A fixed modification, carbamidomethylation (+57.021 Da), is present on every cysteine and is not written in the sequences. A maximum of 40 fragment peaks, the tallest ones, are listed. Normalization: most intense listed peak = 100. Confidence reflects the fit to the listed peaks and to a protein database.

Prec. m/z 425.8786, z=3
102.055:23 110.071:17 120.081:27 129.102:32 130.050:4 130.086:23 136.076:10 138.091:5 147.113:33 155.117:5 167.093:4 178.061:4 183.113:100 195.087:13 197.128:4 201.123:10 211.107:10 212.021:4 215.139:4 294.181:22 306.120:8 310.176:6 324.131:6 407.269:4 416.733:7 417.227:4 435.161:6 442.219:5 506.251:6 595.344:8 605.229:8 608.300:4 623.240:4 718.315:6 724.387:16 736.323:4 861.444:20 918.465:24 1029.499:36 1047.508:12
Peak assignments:
mz,ion
147.11,y1 +K
294.18,y2 +F
407.27,y3 +L
595.34,y5 +ST
724.39,y6 +E
861.44,y7 +H
918.47,y8 +G
1047.51,y9 +E
129.10,y1-H2O
130.09,y1-NH3
1029.50,y9-H2O
211.11,b2-H2O
102.06,a1
201.12,a2
167.09,int(GH-CO)
195.09,int(GH)
197.13,int(TL-H2O)
215.14,int(TL)
306.12,int(EGH-H2O)
324.13,int(EGH)
110.07,imm. H
120.08,imm. F
Interpretation: EVEGHESTLFK
Chance of being right: 0.99
PTMs: none
Calculated mass: 1274.6143 Da
Intensity explained: 65%
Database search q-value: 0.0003
Source protein: Gelsolin-like domain-containing protein (NEMVEDRAFT_v1g98719, A7RZ87)
Protein positions: 133-143
Observed mass: 1274.614 Da

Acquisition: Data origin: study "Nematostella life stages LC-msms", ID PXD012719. The sample derives from Nematostella vectensis. Peptides were produced with trypsin as the protease. The experiment used Q Exactive as its mass spectrometer. Note that fragments of known charge are reported as if singly charged.